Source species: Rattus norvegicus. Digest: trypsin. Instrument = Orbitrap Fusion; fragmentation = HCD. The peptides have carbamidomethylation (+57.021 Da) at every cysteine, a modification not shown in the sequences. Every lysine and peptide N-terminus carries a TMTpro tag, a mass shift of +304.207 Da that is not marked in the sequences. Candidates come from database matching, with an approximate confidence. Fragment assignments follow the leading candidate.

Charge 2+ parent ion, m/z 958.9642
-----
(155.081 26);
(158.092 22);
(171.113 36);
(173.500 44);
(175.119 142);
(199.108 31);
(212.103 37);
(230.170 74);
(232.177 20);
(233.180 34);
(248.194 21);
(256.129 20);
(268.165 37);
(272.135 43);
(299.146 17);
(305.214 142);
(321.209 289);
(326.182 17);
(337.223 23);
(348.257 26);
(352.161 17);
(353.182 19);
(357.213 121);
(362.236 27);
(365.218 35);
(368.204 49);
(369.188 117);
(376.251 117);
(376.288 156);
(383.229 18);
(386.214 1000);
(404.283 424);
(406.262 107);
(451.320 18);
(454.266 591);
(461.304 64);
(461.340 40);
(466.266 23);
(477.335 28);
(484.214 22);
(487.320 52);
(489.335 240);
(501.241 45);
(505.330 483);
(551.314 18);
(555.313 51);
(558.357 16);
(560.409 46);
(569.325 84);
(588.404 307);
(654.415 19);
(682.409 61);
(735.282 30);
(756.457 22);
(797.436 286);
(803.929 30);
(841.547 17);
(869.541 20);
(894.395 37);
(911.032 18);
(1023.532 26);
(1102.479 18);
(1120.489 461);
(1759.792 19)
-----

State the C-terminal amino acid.
Arginine [R].

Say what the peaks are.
{"y1 +R": 175.12, "y3 +PN": 386.21, "y4 +D": 501.24, "y7 +TYE": 894.40, "y9 +PE": 1120.49, "b1 +T": 406.26, "b2 +Y": 569.33, "b3 +I": 682.41, "b4 +D": 797.44, "b6 +PE": 1023.53, "y1-17": 158.09, "y2-17": 272.14, "y3-18": 368.20, "y3-17": 369.19, "y4-17": 484.21, "y9-18": 1102.48, "b2-18": 551.31, "a3": 654.42, "internal-PETYED": 735.28, "tag ion": 305.21}

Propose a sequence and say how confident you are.
TYIDPETYEDPNR
ID confidence: 99%